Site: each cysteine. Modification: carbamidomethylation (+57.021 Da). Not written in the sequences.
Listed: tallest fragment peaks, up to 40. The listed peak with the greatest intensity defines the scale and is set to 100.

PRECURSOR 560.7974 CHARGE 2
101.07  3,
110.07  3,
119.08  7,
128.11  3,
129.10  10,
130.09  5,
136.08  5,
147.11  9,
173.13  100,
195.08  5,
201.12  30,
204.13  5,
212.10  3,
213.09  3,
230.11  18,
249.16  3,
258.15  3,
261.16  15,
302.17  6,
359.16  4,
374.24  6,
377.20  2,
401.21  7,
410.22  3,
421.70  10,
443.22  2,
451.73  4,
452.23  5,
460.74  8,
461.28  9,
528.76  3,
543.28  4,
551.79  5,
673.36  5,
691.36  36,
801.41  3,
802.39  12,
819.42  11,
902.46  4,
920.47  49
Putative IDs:
1. SITQETSLGGK: confident
Modified residues: none
Elemental formula: C46H81N13O19
Intensity explained: 88%
Species: Homo sapiens
Neutral mass: 1119.580 Da
Ion assignments: 101.07 is imm(Q), 129.10 is y1-H2O, 130.09 is y1-NH3, 147.11 is y1, 173.13 is a2, 201.12 is b2, 204.13 is y2, 212.10 is int. TQ-H2O, 230.11 is int. TQ, 258.15 is int. SLG, 261.16 is y3, 302.17 is b3, 359.16 is int. TQE, 374.24 is y4, 401.21 is y8-H2O²⁺, 410.22 is y8²⁺, 451.73 is y9-H2O²⁺, 452.23 is y9-NH3²⁺, 460.74 is y9²⁺, 461.28 is y5, 551.79 is precursor-H2O²⁺, 673.36 is y7-H2O, 691.36 is y7, 801.41 is y8-H2O, 802.39 is y8-NH3, 819.42 is y8, 902.46 is y9-H2O, 920.47 is y9

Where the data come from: Material from Homo sapiens was analysed. Sample conditions: material: colorectal tissue, microdissected cells (FFPE); clinical group: adenoma. Fragmentation was done with HCD.